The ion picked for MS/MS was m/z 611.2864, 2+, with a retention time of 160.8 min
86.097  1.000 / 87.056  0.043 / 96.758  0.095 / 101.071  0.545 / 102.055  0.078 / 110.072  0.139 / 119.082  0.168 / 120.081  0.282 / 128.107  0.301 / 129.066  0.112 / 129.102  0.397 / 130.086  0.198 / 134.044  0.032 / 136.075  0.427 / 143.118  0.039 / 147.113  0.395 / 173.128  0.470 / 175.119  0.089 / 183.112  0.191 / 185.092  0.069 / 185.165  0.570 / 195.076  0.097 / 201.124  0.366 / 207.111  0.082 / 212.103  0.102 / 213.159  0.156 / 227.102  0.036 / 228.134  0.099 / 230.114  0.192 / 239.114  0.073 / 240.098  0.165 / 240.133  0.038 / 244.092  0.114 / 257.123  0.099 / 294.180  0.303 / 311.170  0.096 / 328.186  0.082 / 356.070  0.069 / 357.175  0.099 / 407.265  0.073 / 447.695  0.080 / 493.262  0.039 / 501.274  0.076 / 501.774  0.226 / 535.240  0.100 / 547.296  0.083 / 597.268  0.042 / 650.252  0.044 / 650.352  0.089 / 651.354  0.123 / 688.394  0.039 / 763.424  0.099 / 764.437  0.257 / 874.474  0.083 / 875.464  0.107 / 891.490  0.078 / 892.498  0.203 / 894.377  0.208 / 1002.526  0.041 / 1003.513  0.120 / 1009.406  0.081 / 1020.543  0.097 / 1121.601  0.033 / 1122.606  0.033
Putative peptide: LVDPFDSGDEK
Confidence: secure
Molecular formula: C53H80N12O21; Theoretical neutral mass: 1220.5561 Da; Matched intensity: 35%; Bond coverage: 4 of 10; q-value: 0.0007; Precursor neutral mass: 1220.558 Da; Order taken from the database: L1-V2, P4-D6, S7-E10
Annotation: y1 (147.113), y5 (535.240), y8 (894.377), y8^2+ (447.695), y9 (1009.406), b2 (213.159), b3 (328.186), y1-H2O (129.102), y1-NH3 (130.086), a2 (185.165), imm(L/I) (86.097), imm(E) (102.055), imm(F) (120.081)

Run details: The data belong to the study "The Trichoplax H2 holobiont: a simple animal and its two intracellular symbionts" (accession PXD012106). organism=Trichoplax sp. H2. Conditions of this sample: material: whole animals. The digestion used trypsin. Which instrument and fragmentation? Q Exactive and HCD.